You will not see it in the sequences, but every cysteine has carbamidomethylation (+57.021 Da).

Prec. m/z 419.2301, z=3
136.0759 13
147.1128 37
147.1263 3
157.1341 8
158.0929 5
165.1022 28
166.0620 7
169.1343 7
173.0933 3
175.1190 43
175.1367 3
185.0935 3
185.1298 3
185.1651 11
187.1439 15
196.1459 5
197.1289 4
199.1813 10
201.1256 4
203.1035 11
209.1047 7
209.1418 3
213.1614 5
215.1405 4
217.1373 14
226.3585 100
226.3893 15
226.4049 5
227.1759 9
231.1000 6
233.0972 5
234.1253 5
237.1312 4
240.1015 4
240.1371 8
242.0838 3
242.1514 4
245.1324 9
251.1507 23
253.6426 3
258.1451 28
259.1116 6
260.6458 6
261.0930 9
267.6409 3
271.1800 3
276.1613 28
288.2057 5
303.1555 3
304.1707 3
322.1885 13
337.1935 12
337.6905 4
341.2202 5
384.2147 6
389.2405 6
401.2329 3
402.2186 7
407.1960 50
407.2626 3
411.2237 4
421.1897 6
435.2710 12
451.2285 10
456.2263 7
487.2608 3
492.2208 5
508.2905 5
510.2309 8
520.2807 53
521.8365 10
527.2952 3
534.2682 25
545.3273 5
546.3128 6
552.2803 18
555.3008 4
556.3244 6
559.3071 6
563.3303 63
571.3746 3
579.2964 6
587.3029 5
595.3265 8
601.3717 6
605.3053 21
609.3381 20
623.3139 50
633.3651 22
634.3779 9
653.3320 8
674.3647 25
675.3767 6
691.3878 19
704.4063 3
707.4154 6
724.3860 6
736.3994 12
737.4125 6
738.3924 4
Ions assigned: y4 (520.2807) | y3 (407.1960) | b6 (623.3139) | y1 (147.1128) | y2-H2O (258.1451) | b5-H2O (534.2682) | b2 (251.1507) | y5 (633.3651) | b6-H2O (605.3053) | b5 (552.2803) | b3 (322.1885) | b7 (736.3994) | b4 (451.2285) | y4++ (260.6458) | b6-H2O++ (303.1555) | y6 (704.4063) | internal LLME (487.2608) | b5-H2O++ (267.6409)
Call: IHAETALLMEK
P(correct): 0.99
Mods: none
Chemical formula: C55H94N14O17S
Mass error: +3.4 ppm
Bonds covered: 8 of 10
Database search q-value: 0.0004
Source protein: Ubiquitin carboxyl-terminal hydrolase 8 (USP8, P40818)
Protein positions: 465-475
Organism: Homo sapiens
Neutral mass: 1254.668 Da

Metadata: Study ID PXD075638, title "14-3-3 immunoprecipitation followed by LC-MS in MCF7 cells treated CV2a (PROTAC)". The sample comes from Homo sapiens. Experimental condition: strain: MCF7; material: cells; extract: pan-14-3-3 immunoprecipitation. enzyme=trypsin. The peptide ions were fragmented by HCD; the mass spectrometer was Orbitrap Exploris 480.